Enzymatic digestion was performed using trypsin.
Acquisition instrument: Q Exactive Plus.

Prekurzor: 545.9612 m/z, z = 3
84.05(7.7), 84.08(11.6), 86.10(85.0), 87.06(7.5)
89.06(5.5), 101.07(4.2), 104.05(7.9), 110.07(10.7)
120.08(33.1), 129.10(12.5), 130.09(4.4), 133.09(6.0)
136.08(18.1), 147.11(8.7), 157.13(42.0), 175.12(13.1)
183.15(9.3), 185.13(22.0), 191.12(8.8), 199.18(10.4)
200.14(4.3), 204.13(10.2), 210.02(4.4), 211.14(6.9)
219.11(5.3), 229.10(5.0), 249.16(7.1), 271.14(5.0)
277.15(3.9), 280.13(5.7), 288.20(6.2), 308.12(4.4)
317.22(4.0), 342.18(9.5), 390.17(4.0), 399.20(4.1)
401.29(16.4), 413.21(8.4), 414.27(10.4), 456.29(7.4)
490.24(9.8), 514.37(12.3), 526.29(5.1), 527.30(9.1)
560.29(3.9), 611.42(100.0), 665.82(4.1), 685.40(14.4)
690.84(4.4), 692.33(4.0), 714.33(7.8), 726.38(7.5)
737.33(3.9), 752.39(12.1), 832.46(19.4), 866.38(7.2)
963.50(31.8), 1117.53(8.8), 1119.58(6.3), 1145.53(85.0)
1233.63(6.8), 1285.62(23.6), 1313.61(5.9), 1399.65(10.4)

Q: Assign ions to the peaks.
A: y1 = 147.11 | y6 = 685.40 | y7 = 832.46 | y8 = 963.50 | y10 = 1119.58 | y10 2+ = 560.29 | y11 = 1233.63 | y13 2+ = 726.38 | b2 = 185.13 | y1-H2O = 129.10 | y1-NH3 = 130.09 | a2 = 157.13 | NGV internal = 271.14 | AFNG internal = 390.17 | imm K-NH3 = 84.08 | imm L/I = 86.10 | imm N = 87.06 | imm M = 104.05 | imm F = 120.08

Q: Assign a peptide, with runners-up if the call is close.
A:
* ALAFNGVMFGDRPLK: very high

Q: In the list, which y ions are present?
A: y1, y6, y7, y8, y10, y11 and y13.

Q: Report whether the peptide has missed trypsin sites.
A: No, none.

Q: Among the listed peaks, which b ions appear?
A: b2.

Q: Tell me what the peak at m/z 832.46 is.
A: m/z 832.46 is labelled y7, which refers to the last 7 residues (FGDRPLK), charge 1+.